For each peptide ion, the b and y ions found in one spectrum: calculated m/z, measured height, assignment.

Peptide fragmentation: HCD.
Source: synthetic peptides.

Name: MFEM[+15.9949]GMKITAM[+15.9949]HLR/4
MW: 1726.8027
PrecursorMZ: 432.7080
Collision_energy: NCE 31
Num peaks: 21
175.119 71 y(1)
213.135 28 y(3)++
279.116 10 b(2)
286.652 8 y(4)++
288.203 48 y(2)
372.695 16 y(6)++
391.879 7 y(10)+++
425.262 100 y(3)
429.237 16 y(7)++
440.891 17 y(11)+++
483.905 7 y(12)+++
493.284 29 y(8)++
532.928 27 y(13)+++
572.297 22 y(4)
587.315 58 y(10)++
643.334 33 y(5)
660.833 54 y(11)++
725.354 27 y(12)++
744.382 48 y(6)
857.466 26 y(7)
985.561 4 y(8)

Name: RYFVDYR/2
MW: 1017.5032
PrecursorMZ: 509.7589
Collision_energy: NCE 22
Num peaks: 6
175.119 2 y(1)
338.182 100 y(2)
681.336 100 b(5)
699.346 1 y(5)
844.399 1 b(6)
862.409 1 y(6)

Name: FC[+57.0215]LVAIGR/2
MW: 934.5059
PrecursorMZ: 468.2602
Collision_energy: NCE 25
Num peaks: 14
175.119 1 y(1)
232.140 7 y(2)
308.106 59 b(2)
314.711 1 y(6)++
345.224 8 y(3)
394.726 12 y(7)++
416.262 37 y(4)
421.190 21 b(3)
515.330 53 y(5)
520.259 5 b(4)
591.296 2 b(5)
628.414 100 y(6)
704.380 1 b(6)
788.445 12 y(7)

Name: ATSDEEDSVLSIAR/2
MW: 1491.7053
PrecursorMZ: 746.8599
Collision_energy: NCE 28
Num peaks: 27
173.092 37 b(2)
175.119 13 y(1)
246.156 39 y(2)
260.124 2 b(3)
359.240 23 y(3)
375.151 19 b(4)
446.272 92 y(4)
504.194 15 b(5)
559.356 92 y(5)
559.788 3 y(10)++
617.302 1 y(11)++
633.236 10 b(6)
658.425 32 y(6)
660.818 8 y(12)++
711.341 7 y(13)++
745.457 57 y(7)
748.263 9 b(7)
835.295 5 b(8)
860.484 100 y(8)
934.364 6 b(9)
989.526 89 y(9)
1047.448 5 b(10)
1118.569 38 y(10)
1134.480 2 b(11)
1233.596 34 y(11)
1320.628 51 y(12)
1421.675 1 y(13)

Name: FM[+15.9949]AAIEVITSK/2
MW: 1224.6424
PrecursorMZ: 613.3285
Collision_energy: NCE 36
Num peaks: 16
147.113 28 y(1)
234.145 45 y(2)
295.111 100 b(2)
335.193 96 y(3)
366.148 57 b(3)
437.185 17 b(4)
448.277 57 y(4)
547.345 37 y(5)
550.269 4 b(5)
676.388 42 y(6)
679.312 5 b(6)
778.380 3 b(7)
789.472 44 y(7)
860.509 40 y(8)
931.546 72 y(9)
1078.581 3 y(10)

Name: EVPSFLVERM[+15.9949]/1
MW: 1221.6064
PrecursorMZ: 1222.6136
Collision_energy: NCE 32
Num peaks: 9
166.053 7 y(1)
229.118 7 b(2)
322.154 35 y(2)
560.271 10 b(5)
673.356 100 b(6)
772.424 39 b(7)
901.467 23 b(8)
1057.568 98 b(9)
1093.571 18 y(9)